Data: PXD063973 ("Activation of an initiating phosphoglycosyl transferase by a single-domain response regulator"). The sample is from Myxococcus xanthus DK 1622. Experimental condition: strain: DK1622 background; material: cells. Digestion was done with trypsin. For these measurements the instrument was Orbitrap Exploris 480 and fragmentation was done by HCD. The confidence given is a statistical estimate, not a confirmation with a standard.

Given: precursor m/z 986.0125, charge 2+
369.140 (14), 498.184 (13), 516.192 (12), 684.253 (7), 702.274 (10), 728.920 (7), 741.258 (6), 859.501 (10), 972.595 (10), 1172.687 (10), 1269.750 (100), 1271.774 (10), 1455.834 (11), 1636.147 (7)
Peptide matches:
1) EQEEWPSLLASLGALATR	90%
Modifications: none; Elemental formula: C87H139N23O29; Error: -0.2 ppm; Backbone bonds with an ion: 5 of 17; From protein: Polyketide synthase type I (MXAN_4526, Q1D3S9); Position in protein: 866-883; Organism: Myxococcus xanthus; Precursor neutral mass: 1970.010 Da; Order taken from the database: E1-E4, S7-L8, A10-R18
What each peak is: b3-H2O at 369.14, b4-H2O at 498.18, b4 at 516.19, b5-H2O at 684.25, b5 at 702.27, y9 at 859.50, y10 at 972.60, y12 at 1172.69, y13 at 1269.75, y14 at 1455.83